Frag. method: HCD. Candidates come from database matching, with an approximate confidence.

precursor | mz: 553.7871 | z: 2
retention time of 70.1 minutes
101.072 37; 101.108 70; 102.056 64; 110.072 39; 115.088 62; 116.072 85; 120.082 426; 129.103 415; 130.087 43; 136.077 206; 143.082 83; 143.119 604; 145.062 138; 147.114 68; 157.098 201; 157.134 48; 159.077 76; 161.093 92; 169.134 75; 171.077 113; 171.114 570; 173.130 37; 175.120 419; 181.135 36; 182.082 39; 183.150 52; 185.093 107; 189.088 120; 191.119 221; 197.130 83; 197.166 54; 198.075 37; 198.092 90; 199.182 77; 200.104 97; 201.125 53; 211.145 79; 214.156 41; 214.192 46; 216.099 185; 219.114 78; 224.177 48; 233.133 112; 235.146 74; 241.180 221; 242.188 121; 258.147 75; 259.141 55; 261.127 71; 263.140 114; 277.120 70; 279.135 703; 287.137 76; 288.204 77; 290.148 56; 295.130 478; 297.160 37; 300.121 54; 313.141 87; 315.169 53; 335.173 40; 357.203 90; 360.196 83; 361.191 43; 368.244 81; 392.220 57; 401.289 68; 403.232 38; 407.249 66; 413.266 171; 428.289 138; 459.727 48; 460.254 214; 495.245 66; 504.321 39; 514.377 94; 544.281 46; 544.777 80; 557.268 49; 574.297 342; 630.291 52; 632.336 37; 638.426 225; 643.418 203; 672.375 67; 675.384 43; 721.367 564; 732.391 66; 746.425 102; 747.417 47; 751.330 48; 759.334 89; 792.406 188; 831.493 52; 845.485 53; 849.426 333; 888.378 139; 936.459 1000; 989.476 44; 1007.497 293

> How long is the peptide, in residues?
A total of 11 residues.

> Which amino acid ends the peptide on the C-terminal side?
R, that is, arginine.

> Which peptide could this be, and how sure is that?
VASGAFNGLDR, probability 99%

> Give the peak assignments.
F immonium: 120.082
a2: 143.119
SG internal: 145.062
AS internal: 159.077
b2: 171.114
y1: 175.120
AF-CO internal: 191.119
ASG internal: 216.099
AF internal: 219.114
b3: 258.147
ASGA internal: 287.137
y2: 290.148
b4-H2O: 297.160
b4: 315.169
y6^2: 361.191
y3: 403.232
y9-H2O^2: 459.727
y4: 460.254
y10-H2O^2: 495.245
precursor-H2O^2: 544.777
y5-NH3: 557.268
y5: 574.297
b7-NH3: 630.291
y6: 721.367
y7: 792.406
y8: 849.426
y9: 936.459
y10: 1007.497

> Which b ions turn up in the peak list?
b2, b3 and b4.

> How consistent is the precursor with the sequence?
A theoretical m/z of 553.7831 puts the error at +7.2 ppm.

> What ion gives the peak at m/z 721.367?
The ion observed at m/z 721.367 is y6. It represents the last 6 residues (FNGLDR), charge 1+.

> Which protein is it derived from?
ATP-dependent clpX-like chaperone, mitochondrial (CLPX, O76031), residues 418 to 428.